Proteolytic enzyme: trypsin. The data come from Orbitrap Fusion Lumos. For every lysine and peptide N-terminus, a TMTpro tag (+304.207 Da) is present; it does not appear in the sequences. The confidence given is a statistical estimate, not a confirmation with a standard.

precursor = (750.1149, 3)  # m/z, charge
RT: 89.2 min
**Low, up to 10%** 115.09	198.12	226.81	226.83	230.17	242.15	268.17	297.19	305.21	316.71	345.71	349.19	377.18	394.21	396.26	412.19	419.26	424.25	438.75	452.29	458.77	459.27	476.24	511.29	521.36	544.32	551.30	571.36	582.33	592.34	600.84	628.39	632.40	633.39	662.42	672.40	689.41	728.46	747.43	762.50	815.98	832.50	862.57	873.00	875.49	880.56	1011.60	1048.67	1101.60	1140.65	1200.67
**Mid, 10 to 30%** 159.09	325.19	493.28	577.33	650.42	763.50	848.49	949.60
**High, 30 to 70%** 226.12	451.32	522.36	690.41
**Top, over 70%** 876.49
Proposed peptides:
* GNTLWPQVVSVLQAK (confidence 99%)
Formula: C91[13C]14H172N22[15N]4O27 | Theoretical neutral mass: 2247.3236 Da | Matched intensity: 76% | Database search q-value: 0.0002
Interpreted peaks: 876.49 [b5], 690.41 [b4], 522.36 [y2], 226.12 [int(PQ)], 451.32 [y1], 325.19 [int(PQV)], 763.50 [y4], 650.42 [y3], 848.49 [a5], 577.33 [b3], 949.60 [y6], 159.09 [Imm-W], 633.39 [y3-NH3], 424.25 [int(PQVV)], 662.42 [a4], 1101.60 [b7], 1048.67 [y7], 862.57 [y5], 672.40 [b4-H2O], 632.40 [y3-H2O], 198.12 [int(PQ-CO)], 511.29 [int(PQVVS)], 242.15 [int(LQ)], 305.21 [cleaved tag], 1200.67 [b8]
Another precursor seems to contribute: HKGPLNVFENIEMPLVPVLSR (4+, m/z 750.18): 571.36 [y5], 880.56 [y8], 1011.60 [y9], 1140.65 [y10]